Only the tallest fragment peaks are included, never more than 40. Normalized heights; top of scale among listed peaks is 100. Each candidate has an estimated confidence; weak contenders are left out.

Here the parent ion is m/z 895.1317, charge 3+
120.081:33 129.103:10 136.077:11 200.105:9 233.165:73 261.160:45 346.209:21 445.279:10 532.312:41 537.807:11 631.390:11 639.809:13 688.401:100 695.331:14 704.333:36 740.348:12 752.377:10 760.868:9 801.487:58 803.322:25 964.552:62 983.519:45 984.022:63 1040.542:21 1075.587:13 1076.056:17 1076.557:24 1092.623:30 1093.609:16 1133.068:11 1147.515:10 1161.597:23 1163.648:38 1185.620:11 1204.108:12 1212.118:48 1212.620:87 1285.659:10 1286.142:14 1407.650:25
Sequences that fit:
#1 IFTGNANPQLAEEIAQYLGVSVGAAK, carrying a sodium ion in place of a proton (+21.982 Da) at an undetermined site, fairly confident, 90%
From protein: Ribose-phosphate pyrophosphokinase (prs, A0A1M6CUL5); Protein positions: 30-55; Neutral mass: 2682.373 Da
Peaks accounted for: 120.081 is imm F | 129.103 is y1-H2O | 136.077 is imm Y | 200.105 is internal AQ | 233.165 is a2 | 261.160 is b2 | 346.209 is y4 | 445.279 is y5 | 532.312 is y6 | 537.807 is y11-H2O^2 | 688.401 is y8 | 801.487 is y9 | 964.552 is y10 | 983.519 is y19^2 | 984.022 is y19^2 M+1 | 1040.542 is y20^2 | 1075.587 is y11-NH3 | 1076.056 is y21^2 | 1076.557 is y21^2 M+1 | 1092.623 is y11 | 1133.068 is y22^2 | 1161.597 is y23^2 | 1163.648 is y12 | 1212.118 is y24^2 | 1212.620 is y24^2 M+1 | 1285.659 is y25^2 | 1407.650 is b13

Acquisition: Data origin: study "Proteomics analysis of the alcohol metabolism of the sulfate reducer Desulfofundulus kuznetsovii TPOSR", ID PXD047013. The analysed material came from Desulfofundulus sp. TPOSR. Recorded for this sample: strain: TPOSR (DSM 110707); genome: GCF_011393055.1; material: cells; treatment: lactate (20 mM) as electron donor; time: mid-exponential phase. Protease: trypsin. Spectra were recorded on Orbitrap Exploris 480 using HCD fragmentation.